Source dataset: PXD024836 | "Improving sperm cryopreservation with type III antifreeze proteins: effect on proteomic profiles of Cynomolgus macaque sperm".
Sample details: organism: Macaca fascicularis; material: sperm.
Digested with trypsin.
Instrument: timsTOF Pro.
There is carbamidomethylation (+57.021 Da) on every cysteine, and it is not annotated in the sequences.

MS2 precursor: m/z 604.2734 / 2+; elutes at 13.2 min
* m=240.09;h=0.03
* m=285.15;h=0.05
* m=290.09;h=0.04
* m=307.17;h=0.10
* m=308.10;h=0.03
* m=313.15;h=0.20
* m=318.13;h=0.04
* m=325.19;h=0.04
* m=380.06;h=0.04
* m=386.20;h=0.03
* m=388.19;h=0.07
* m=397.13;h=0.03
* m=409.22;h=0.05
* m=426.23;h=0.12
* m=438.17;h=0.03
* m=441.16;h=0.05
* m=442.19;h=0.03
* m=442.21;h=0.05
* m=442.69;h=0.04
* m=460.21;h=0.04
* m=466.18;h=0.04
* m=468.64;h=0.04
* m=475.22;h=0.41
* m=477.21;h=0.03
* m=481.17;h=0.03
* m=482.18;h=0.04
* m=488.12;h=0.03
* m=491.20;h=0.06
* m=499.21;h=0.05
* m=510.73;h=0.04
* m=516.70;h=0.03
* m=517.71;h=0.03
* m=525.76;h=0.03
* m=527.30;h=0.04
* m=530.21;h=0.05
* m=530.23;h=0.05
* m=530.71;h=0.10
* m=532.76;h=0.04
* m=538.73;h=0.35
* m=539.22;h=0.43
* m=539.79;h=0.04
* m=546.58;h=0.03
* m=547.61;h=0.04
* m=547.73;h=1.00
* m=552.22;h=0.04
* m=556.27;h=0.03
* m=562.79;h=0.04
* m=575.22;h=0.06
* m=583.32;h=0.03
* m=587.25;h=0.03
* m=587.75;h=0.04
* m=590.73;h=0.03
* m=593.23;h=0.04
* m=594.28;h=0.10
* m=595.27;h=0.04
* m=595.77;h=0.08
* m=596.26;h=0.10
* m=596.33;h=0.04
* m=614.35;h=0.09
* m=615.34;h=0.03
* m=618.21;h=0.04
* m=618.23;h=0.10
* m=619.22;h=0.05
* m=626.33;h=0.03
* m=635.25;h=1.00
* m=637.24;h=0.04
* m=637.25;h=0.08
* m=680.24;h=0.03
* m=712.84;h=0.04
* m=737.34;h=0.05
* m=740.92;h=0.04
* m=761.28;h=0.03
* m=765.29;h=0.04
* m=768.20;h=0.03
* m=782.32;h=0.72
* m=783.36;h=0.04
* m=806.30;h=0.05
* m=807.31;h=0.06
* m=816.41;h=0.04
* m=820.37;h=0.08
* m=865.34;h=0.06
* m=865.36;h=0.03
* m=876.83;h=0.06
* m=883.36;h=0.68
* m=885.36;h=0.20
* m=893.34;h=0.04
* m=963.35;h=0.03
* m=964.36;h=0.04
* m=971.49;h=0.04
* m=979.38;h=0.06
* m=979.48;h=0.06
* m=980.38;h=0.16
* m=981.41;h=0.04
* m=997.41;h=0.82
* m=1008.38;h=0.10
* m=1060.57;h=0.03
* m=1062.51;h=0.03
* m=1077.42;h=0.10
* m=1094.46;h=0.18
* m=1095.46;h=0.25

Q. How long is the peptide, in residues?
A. 10 amino acid residues.

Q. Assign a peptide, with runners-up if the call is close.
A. LPNTFCGENR
Assignment confidence: 99%
Other contenders: -

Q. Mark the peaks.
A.
- 475.22: y4
- 635.25: y5
- 318.13: y5++
- 782.32: y6
- 883.36: y7
- 442.19: y7++
- 997.41: y8
- 499.21: y8++
- 1094.46: y9
- 547.73: y9++
- 426.23: b4
- 765.29: y6-NH3
- 865.36: y7-H2O
- 979.38: y8-H2O
- 980.38: y8-NH3
- 1077.42: y9-NH3
- 538.73: y9-H2O++
- 539.22: y9-NH3++
- 307.17: b3-H2O
- 556.27: b5-NH3
- 595.27: parent-H2O++
- 595.77: parent-NH3++
- 313.15: internal PNT
- 460.21: internal PNTF
- 596.26: parent-NH3++ isotope

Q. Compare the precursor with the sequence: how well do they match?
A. The expected m/z is 604.2799, making the error -10.7 ppm.

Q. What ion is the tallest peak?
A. You are looking at y9++ at m/z 547.73, which corresponds to the last 9 residues (PNTFCGENR), charge 2+.

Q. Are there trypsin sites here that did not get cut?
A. No missed sites.